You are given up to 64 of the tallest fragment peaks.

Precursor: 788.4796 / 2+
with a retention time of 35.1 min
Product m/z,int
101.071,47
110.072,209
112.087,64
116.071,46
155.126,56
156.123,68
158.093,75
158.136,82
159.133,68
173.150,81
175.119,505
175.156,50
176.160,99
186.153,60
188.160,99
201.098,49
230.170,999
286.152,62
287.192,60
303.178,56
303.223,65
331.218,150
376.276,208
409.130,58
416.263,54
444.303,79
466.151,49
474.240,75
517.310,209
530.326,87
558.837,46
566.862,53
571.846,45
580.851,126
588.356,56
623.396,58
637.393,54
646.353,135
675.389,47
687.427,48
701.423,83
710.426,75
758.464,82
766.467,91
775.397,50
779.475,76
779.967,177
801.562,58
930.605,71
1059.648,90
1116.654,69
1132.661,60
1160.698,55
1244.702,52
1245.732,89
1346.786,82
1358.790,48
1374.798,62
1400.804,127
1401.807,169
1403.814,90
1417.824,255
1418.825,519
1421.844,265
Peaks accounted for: 175.119 = y(1)+; 303.178 = y(2)+; 416.263 = y(3)+; 517.310 = y(4)+; 646.353 = y(5)+; 775.397 = y(6)+; 1132.661 = y(7)+; 1245.732 = y(8)+; 331.218 = b(1)+; 444.303 = b(2)+; 801.562 = b(3)+; 930.605 = b(4)+; 1059.648 = b(5)+; 530.326 = b(5)++; 1160.698 = b(6)+; 580.851 = b(6)++; 637.393 = b(7)++; 701.423 = b(8)++; 158.093 = y(1)-NH3+; 286.152 = y(2)-NH3+; 571.846 = b(6)-H2O++; 303.223 = a(1)+; 779.475 = prec-H2O++; 779.967 = prec-NH3++; 101.071 = Q immonium; 112.087 = R-NH3 immonium; 230.170 = whole tag
Potential peptides:
- [TMT6plex]-TLK[TMT6plex]EETLQR: 99%
Modifications: a TMT 6/10/11-plex tag on the N-terminus and a TMT 6/10/11-plex tag on K3
Monoisotopic mass: 1574.9398 Da
Error: +3.1 ppm
Bond coverage: 8 of 8
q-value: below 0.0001
From protein: Beta-taxilin (Txlnb, Q8VBT1)
Location: 230-238
Organism: Mus musculus
Order taken from the database: none

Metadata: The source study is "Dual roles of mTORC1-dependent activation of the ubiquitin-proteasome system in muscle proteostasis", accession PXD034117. The analysed material came from Mus musculus. Sample conditions: material: skeletal muscle. The peptides come from proteins digested with trypsin. Spectra from Q Exactive HF.